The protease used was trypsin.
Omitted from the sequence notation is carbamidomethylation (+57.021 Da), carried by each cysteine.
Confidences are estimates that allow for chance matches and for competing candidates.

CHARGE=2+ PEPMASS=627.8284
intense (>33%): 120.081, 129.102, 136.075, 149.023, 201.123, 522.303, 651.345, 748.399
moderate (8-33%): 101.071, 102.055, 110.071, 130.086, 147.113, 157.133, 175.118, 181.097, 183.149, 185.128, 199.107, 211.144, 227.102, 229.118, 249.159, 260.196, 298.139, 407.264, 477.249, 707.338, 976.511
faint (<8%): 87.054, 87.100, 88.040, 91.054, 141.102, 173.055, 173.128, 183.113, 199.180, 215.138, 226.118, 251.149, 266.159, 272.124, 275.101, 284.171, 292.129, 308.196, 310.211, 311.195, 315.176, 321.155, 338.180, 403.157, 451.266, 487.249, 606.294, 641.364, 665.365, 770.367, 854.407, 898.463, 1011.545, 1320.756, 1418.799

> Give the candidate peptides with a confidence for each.
YQNALGNSFIK
ID confidence: 0.99

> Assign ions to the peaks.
[(87.05, "immonium N"), (101.07, "immonium Q"), (120.08, "immonium F"), (129.10, "y1-H2O"), (130.09, "y1-NH3"), (136.08, "immonium Y"), (147.11, "y1"), (260.20, "y2"), (275.10, "b2-NH3"), (292.13, "b2"), (407.26, "y3"), (665.37, "y6")]
Probably co-isolated: DGVQFTEGCIK, 2+, precursor 627.30. Ions: b2 173.06, b3 272.12, y4 477.25, y5 606.29, y6 707.34, y7 854.41